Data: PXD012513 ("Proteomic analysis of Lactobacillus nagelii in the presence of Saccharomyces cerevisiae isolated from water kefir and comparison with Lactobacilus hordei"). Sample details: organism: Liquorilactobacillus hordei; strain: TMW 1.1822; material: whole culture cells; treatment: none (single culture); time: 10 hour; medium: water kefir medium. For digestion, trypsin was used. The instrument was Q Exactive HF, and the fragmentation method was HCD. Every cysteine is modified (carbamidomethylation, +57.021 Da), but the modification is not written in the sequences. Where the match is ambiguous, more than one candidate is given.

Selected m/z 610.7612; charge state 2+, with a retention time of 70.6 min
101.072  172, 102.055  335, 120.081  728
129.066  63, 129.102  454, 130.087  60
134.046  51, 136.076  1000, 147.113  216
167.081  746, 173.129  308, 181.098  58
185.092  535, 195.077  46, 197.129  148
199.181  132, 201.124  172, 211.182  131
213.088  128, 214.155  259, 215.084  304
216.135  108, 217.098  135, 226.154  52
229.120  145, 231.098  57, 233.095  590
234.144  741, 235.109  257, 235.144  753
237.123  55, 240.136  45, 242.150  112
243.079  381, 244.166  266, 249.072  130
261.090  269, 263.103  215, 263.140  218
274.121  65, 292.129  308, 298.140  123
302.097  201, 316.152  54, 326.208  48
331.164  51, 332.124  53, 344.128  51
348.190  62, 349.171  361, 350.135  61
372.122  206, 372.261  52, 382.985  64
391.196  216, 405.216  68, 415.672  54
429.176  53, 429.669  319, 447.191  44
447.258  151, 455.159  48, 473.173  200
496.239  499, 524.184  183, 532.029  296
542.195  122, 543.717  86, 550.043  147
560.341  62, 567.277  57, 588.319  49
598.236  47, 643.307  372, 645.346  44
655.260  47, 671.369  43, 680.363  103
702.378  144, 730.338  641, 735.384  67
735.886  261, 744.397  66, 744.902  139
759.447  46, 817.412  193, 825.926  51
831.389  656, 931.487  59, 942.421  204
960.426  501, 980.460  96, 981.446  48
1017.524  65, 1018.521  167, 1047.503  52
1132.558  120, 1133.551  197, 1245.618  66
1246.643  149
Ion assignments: y1 (147.113), y2 (234.144), y3 (349.171), y4 (496.239), y5 (643.307), y6 (730.338), y7 (831.389), y8 (960.426), b2 (261.090), y1-H2O (129.102), y1-NH3 (130.087), y2-H2O (216.135), y3-H2O (331.164), y8-H2O (942.421), b2-H2O (243.079), b3-H2O (372.122), b4-H2O (473.173), a1 (102.055), a2 (233.095), FDS-H2O internal (332.124), FDS internal (350.135), imm(F) (120.081)
Call: EMETSFFDSK
Match confidence: 99%
Modifications: none
Formula: C53H77N11O20S
Bonds covered: 8 of 9
Species: Liquorilactobacillus hordei
Precursor neutral mass: 1219.508 Da
Residues whose order the peaks leave open: E1-M2